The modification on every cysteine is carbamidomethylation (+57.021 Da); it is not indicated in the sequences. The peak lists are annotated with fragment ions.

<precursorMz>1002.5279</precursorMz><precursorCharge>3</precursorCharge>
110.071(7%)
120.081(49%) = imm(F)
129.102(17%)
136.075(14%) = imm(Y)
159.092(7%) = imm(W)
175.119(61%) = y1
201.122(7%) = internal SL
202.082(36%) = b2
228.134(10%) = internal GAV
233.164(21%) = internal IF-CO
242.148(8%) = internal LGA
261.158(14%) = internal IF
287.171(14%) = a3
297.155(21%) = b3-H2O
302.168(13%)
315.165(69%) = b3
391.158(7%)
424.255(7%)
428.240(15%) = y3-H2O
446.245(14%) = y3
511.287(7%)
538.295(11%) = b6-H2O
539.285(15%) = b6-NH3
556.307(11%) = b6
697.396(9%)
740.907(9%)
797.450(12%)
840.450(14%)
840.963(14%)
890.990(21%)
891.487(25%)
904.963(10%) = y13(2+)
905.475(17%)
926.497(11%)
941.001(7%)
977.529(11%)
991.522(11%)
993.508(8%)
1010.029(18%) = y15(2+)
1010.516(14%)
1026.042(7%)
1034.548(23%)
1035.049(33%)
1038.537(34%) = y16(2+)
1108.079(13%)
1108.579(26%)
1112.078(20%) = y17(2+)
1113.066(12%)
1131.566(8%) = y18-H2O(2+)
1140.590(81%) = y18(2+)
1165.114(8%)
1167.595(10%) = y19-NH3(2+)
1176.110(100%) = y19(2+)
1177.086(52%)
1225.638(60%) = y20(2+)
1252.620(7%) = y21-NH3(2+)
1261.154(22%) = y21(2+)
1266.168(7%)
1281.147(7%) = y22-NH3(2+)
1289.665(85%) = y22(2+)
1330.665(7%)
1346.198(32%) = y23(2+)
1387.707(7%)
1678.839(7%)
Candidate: NSLLGAVAGFGPLIFWYYVFKTDRDR
Conf.: high, 99%
Chemical formula: C144H209N35O36
Calculated mass: 3004.5599 Da
Matched intensity: 67%
Bonds covered: 13 of 25
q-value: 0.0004
Precursor neutral mass: 3004.562 Da

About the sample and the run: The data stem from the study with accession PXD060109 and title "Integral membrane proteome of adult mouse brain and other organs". The sample under study is from Mus musculus. Recorded for this sample: genotype: wild type; material: heart; extract: integral membrane fraction (carbonate-extracted); time: adult. The protease here was trypsin.